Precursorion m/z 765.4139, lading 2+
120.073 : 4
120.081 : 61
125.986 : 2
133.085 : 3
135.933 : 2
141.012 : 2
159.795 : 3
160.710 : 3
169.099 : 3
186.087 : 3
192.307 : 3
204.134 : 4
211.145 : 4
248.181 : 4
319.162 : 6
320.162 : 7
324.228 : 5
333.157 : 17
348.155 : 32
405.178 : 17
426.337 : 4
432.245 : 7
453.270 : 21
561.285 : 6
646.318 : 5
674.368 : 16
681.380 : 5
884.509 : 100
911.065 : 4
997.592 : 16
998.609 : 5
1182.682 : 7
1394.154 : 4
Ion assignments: 204.134 = y2, 319.162 = y3, 432.245 = y4, 561.285 = y5, 674.368 = y6, 884.509 = y8, 997.592 = y9, 1182.682 = y11, 348.155 = b3, 405.178 = b4, 646.318 = b6, 320.162 = a3, 186.087 = GQ internal, 211.145 = LP internal, 324.228 = LPI internal, 333.157 = FGQ internal, 453.270 = PILE internal, 681.380 = PILEID internal, 120.081 = imm(F)
Leading candidate: (+27.99)-TAFGQLPILEIDGK
Posterior probability: 90%
Chemical formula: C70H112N16O22
Monoisotopic mass: 1528.8137 Da
Intensity explained: 88%
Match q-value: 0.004
Protein match: glutathione transferase (LOC113497263, A0A7E5VWQ0)
Neutral mass: 1528.813 Da
Stretches of unproven order: T1-F3, P7-I8, G13-K14

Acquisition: Organisms in this study: Spodoptera frugiperda and Trichoplusia ni. Conditions of this sample: strain: High Five; material: cells; extract: tryptic peptides, high pH reversed-phase prefractionated; method: MaxQuant Andromeda peak list, HCD FTMS. The proteins were cleaved with trypsin. These are deconvoluted peaks, so an ion of higher charge, the precursor included, can appear at its 1+ m/z.